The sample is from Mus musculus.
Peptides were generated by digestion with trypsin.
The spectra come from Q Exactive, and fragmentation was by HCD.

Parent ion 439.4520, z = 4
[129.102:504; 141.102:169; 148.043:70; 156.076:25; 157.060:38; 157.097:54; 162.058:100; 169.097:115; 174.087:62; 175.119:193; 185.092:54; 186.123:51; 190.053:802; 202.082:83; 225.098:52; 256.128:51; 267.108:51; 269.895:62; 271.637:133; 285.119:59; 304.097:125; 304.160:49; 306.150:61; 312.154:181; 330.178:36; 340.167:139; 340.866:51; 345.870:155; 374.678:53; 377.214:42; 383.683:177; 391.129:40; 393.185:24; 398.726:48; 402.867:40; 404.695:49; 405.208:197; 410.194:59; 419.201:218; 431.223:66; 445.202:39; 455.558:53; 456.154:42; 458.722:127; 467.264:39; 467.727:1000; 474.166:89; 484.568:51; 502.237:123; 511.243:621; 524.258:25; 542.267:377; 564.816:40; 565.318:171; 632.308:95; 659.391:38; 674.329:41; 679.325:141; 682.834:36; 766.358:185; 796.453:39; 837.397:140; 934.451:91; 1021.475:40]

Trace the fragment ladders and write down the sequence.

Charge 4+ and m/z 439.4520 put the neutral mass of the precursor at 1753.779 Da.

y series, C-terminal end first, starting from the mass of water plus a proton (19.018):
y1 175.119: +156.101 = R
y2 304.160: +129.041 = E
y3 405.208: +101.048 = T
y4 542.267: +137.059 = H
y5 679.325: +137.058 = H
y6 766.358: +87.033 = S
y7 837.397: +71.039 = A
y8 934.451: +97.054 = P
y9 1021.475: +87.024 = S
Gap between the last y ion and the whole peptide (MH+): 733.31 = a gap that this step does not resolve

Starting from a proton (1.007), the b series reads from the N-terminus:
b1 190.053: +189.046 = M(+15.99) with the terminal +42.01
b2 304.097: +114.044 = N
b3 391.129: +87.032 = S

Given the precursor mass, the b ion at 391.129 and the y ion at 1021.475 break bonds that are 343.19 apart: a gap that this step does not resolve

Together the steps give [Acetyl]-M[Oxidation]NS<343.19>SPASHHTER, with each open stretch written as its mass.

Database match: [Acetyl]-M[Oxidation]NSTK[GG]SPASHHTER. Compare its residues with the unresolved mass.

- TK[GG]: calculated 343.186, observed 343.19
The peptide's calculated mass is 1753.780 Da.

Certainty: 99%
Interpreted peaks: 141.102 (int PA-CO), 157.097 (int SP-CO), 162.058 (a(1)), 169.097 (int PA), 174.087 (int NS-CO), 175.119 (y(1)), 185.092 (int SP), 190.053 (b(1)), 202.082 (int NS), 225.098 (int SH), 256.128 (int SPA), 271.637 (y(4)++), 304.097 (b(2)), 304.160 (y(2)), 312.154 (y(8)+++), 330.178 (int K[GG]S), 340.167 (y(5)++), 374.678 (y(6)-H2O++), 383.683 (y(6)++), 391.129 (b(3)), 393.185 (int PASH), 405.208 (y(3)), 410.194 (y(7)-H2O++), 419.201 (y(7)++), 431.223 (int STK[GG]), 455.558 (y(11)+++), 458.722 (y(8)-H2O++), 467.727 (y(8)++), 474.166 (b(4)-H2O), 484.568 (y(12)+++), 502.237 (y(9)-H2O++), 511.243 (y(9)++), 524.258 (y(4)-H2O), 542.267 (y(4)), 632.308 (y(10)++), 674.329 (y(11)-NH3++), 679.325 (y(5)), 682.834 (y(11)++), 766.358 (y(6)), 837.397 (y(7)), 934.451 (y(8)), 1021.475 (y(9))